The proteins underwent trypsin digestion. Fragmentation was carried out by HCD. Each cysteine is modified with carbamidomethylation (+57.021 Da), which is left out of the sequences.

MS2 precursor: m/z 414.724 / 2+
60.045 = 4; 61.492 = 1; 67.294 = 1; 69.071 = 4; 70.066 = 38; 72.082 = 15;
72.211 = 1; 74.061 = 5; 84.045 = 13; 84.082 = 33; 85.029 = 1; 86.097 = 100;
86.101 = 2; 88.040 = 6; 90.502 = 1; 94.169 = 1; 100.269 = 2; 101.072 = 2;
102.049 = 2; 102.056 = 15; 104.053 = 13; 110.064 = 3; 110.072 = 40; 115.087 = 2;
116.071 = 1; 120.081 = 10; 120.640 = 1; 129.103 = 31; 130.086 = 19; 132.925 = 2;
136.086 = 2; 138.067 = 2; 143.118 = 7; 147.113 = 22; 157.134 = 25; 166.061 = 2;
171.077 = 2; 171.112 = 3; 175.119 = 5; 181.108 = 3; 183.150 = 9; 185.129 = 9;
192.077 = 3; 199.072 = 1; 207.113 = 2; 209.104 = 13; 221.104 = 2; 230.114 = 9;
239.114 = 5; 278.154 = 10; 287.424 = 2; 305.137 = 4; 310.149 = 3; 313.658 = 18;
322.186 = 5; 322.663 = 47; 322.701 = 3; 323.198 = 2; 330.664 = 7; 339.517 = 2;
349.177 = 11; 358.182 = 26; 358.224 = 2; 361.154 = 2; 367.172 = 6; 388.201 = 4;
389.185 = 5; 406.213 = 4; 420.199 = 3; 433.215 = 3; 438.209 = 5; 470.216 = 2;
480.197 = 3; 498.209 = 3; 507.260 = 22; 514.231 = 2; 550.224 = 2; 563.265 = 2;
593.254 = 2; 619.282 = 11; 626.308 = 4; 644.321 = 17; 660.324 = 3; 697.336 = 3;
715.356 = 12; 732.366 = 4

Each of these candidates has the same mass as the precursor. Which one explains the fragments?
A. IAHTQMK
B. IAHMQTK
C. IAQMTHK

Answer A: IAHTQMK. Matched b and y ions per candidate: 10 for A, 8 for B and 6 for C.

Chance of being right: 99%
Peak identities: 147.11: y1, 278.15: y2, 406.21: y3, 507.26: y4, 644.32: y5, 322.66: y5++, 715.36: y6, 358.18: y6++, 185.13: b2, 322.19: b3, 129.10: y1-H2O, 130.09: y1-NH3, 388.20: y3-H2O, 389.19: y3-NH3, 626.31: y5-H2O, 313.66: y5-H2O++, 349.18: y6-H2O++, 157.13: a2, 181.11: int(AH-CO), 209.10: int(AH), 221.10: int(HT-H2O), 230.11: int(TQ), 239.11: int(HT), 310.15: int(AHT), 361.15: int(TQM), 367.17: int(HTQ), 438.21: int(AHTQ), 74.06: imm. T, 84.05: imm. Q-NH3, 84.08: imm. K-NH3, 86.10: imm. L/I, 101.07: imm. Q, 104.05: imm. M, 110.07: imm. H